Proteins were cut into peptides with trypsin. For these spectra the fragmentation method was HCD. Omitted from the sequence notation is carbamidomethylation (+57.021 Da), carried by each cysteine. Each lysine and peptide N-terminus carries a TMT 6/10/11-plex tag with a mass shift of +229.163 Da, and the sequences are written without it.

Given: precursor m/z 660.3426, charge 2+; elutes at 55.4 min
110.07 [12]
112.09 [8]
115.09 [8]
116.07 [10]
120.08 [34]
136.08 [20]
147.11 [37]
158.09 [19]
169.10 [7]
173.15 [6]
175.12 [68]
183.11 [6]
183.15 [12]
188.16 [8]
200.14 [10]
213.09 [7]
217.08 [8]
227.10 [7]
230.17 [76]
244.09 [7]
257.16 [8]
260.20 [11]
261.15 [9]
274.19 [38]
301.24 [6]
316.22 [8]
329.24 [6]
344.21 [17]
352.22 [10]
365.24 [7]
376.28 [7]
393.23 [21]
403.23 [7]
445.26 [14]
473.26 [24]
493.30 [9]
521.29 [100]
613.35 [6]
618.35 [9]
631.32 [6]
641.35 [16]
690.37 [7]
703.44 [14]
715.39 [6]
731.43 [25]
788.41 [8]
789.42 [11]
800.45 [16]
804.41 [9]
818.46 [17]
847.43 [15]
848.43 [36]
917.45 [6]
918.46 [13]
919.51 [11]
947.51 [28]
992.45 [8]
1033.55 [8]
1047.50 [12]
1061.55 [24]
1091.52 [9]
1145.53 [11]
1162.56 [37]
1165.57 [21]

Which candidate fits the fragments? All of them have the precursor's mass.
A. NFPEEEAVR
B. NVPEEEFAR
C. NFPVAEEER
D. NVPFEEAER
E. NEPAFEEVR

Best fit: E
The b and y ions that match come to 3 for A, 2 for B, 2 for C, 2 for D and 9 for E.

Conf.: 99%
Labelled peaks: Imm-R-NH3 at 112.09, Imm-F at 120.08, y1-NH3 at 158.09, y1 at 175.12, cleaved tag at 230.17, y2-NH3 at 257.16, y2 at 274.19, a1 at 316.22, b1 at 344.21, y3 at 403.23, a2 at 445.26, b2 at 473.26, a4 at 613.35, b4 at 641.35, b5 at 788.41, y7 at 847.43, b6 at 917.45